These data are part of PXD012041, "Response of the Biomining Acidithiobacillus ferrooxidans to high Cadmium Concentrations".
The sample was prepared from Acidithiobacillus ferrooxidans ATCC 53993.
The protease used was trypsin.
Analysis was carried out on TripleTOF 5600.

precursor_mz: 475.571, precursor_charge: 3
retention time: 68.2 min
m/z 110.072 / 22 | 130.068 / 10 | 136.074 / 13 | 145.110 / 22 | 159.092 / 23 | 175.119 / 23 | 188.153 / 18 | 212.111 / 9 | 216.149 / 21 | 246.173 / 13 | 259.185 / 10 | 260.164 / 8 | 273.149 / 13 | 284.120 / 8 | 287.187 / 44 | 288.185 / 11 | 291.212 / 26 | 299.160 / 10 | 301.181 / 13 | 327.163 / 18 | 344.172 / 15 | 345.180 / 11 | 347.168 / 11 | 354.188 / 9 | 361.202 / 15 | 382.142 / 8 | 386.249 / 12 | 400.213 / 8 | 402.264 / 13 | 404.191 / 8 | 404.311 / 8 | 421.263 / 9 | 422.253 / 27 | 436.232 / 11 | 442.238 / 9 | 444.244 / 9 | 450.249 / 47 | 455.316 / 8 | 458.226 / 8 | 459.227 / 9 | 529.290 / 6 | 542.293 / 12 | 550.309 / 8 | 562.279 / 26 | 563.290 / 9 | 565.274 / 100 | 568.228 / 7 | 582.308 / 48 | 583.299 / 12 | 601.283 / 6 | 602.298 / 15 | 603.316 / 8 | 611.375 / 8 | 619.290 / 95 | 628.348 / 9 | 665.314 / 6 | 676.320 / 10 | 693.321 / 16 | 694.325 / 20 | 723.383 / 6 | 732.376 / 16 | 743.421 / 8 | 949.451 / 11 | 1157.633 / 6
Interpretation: (+144.10)-AAYDQLGSNWR 0.99
Theoretical neutral mass: 1423.6966 Da; Cleavages seen: 9 of 10; Source protein: J domain-containing protein (DN052_11735, A0A2W1KFB7); Protein positions: 63-73; Protein's organism: Acidithiobacillus ferrooxidans; Measured neutral mass: 1423.691 Da
Explained peaks: 175.119 y1; 361.202 y2; 562.279 y4; 619.290 y5; 732.376 y6; 216.149 b1; 287.187 b2; 450.249 b3; 565.274 b4; 693.321 b5; 344.172 y2-NH3; 601.283 y5-H2O; 188.153 a1; 259.185 a2; 422.253 a3; 136.074 Y immonium; 159.092 W immonium; 145.110 tag ion